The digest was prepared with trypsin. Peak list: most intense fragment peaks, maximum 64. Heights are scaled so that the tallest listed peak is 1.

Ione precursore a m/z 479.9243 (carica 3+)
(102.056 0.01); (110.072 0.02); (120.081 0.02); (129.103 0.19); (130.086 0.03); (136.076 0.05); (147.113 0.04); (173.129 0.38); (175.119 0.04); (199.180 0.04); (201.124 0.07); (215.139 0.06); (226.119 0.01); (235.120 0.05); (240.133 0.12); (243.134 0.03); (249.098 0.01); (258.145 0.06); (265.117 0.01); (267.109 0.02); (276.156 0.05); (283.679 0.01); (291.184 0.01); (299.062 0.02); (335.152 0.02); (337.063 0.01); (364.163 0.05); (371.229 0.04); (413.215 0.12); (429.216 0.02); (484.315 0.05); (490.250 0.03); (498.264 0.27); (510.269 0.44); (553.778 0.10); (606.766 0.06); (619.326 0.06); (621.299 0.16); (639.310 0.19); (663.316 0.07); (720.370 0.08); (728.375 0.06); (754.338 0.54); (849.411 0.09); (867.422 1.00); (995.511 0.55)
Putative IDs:
1. SIIEKLDEPHEK: confident
Calculated monoisotopic mass: 1436.7511 Da
Error: -0.0 ppm
Residues the ladder does not order: S1-I2, I3-E4
Labelled peaks:
867.422  y(7)
995.511  y(8)
754.338  y(6)
510.269  y(4)
173.129  a(2)
498.264  y(8)(2+)
639.310  y(5)
129.103  y(1)-18
621.299  y(5)-18
413.215  y(3)
553.778  y(9)-18(2+)
849.411  y(7)-18
201.124  b(2)
215.139  int. IE-28
258.145  y(2)-18
619.326  y(10)(2+)
364.163  int. EPH
276.156  y(2)
484.315  int. IIEK
235.120  int. PH
147.113  y(1)
371.229  int. IEK
243.134  int. IE
130.086  y(1)-17
110.072  imm H
267.109  int. HE
249.098  int. HE-18
102.056  imm E